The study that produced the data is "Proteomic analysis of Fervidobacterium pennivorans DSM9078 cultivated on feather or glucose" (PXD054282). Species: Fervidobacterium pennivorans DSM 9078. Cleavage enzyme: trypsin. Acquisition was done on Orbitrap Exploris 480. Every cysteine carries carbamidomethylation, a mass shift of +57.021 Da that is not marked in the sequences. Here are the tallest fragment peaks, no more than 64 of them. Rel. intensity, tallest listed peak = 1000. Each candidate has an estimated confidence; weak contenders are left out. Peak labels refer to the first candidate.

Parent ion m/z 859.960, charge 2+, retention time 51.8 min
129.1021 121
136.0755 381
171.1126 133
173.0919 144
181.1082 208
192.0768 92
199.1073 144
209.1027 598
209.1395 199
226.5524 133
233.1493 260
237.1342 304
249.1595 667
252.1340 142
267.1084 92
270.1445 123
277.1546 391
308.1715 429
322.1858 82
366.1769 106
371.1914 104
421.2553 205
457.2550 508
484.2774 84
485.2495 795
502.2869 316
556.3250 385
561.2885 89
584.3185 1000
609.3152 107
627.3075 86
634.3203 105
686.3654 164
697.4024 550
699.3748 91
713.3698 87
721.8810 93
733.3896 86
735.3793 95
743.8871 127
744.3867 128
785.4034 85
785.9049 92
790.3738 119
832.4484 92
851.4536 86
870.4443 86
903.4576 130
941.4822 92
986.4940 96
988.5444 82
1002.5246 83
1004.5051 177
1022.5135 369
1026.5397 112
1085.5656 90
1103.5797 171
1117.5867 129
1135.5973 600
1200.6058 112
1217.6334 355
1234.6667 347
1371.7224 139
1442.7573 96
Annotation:
| m/z | ion |
|---|---|
| 136.0755 | imm. Y |
| 171.1126 | internal-PT-CO |
| 173.0919 | internal-TA |
| 181.1082 | internal-AH-CO |
| 199.1073 | internal-PT |
| 209.1027 | internal-AH |
| 209.1395 | internal-HV-CO |
| 233.1493 | y2 |
| 237.1342 | internal-HV |
| 249.1595 | a2 |
| 252.1340 | internal-PTA-H2O |
| 270.1445 | internal-PTA |
| 277.1546 | b2 |
| 308.1715 | internal-AHV |
| 322.1858 | internal-IAH |
| 371.1914 | internal-PTAT |
| 421.2553 | internal-IAHV |
| 457.2550 | a4 |
| 484.2774 | y5-H2O |
| 485.2495 | b4 |
| 502.2869 | y5 |
| 556.3250 | a5 |
| 584.3185 | b5 |
| 609.3152 | b10^2 |
| 686.3654 | y12^2 |
| 697.4024 | b6 |
| 713.3698 | y13-NH3^2 |
| 721.8810 | y13^2 |
| 735.3793 | b13-NH3^2 |
| 743.8871 | b13^2 |
| 744.3867 | b13^2 M+1 |
| 785.4034 | b14-H2O^2 |
| 785.9049 | b14-NH3^2 |
| 1004.5051 | y9-H2O |
| 1022.5135 | y9 |
| 1103.5797 | b9 |
| 1117.5867 | y10-H2O |
| 1135.5973 | y10 |
| 1200.6058 | b10-NH3 |
| 1217.6334 | b10 |
| 1234.6667 | y11 |
| 1371.7224 | y12 |
| 1442.7573 | y13 |
Ranked matches:
- YIAHVIYKDNPTATL (almost certain, 99%)
Molecular formula: C80H123N19O23 | Theoretical neutral mass: 1717.9039 Da | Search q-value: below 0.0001 | Species: Fervidobacterium pennivorans | Specificity: one end was not made by the enzyme